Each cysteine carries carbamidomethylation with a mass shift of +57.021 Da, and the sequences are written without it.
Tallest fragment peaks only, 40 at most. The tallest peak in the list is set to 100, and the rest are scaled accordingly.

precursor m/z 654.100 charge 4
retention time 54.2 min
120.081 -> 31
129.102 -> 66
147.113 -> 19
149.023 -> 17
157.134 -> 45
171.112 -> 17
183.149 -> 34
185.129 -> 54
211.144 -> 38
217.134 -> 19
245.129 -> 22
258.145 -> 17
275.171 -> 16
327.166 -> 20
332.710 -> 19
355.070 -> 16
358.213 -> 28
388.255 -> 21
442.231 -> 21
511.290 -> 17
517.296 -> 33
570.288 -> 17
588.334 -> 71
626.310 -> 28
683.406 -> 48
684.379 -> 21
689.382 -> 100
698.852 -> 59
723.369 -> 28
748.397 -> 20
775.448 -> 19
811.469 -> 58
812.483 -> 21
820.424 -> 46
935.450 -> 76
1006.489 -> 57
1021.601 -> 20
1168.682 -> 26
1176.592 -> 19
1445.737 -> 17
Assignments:
147.113 → y1
275.171 → y2
388.255 → y3
517.296 → y4
588.334 → y5
689.382 → y6
820.424 → y7
935.450 → y8
1006.489 → y9
1176.592 → y11
1445.737 → y14
723.369 → y14^2
683.406 → b7
811.469 → b8
1021.601 → b10
1168.682 → b11
129.102 → y1-18
258.145 → y2-17
211.144 → b4-17^2
157.134 → LA-28 internal
171.112 → GL internal
185.129 → LA internal
217.134 → FP-28 internal
245.129 → FP internal
327.166 → PTAG internal
358.213 → PLF internal
442.231 → AELQ internal
511.290 → PTAGLA internal
570.288 → PVSSAQ internal
120.081 → immonium F
Matches:
* KLPVSSAQPLFPTAGLADMTAELQK | highly likely, 90%
Modified residues: none | Monoisotopic mass: 2612.3884 Da | Share of listed intensity explained: 81% | Cleavages seen: 14 of 24 | Source protein: Signal-transducing adaptor protein 2 (STAP2, Q9UGK3) | Species: Homo sapiens | Residues the ladder does not order: K1-A7, P9-L10, P12-A14, G15-L16

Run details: The sample under study is from Homo sapiens. The peptides result from digestion with trypsin. Fragmentation = HCD.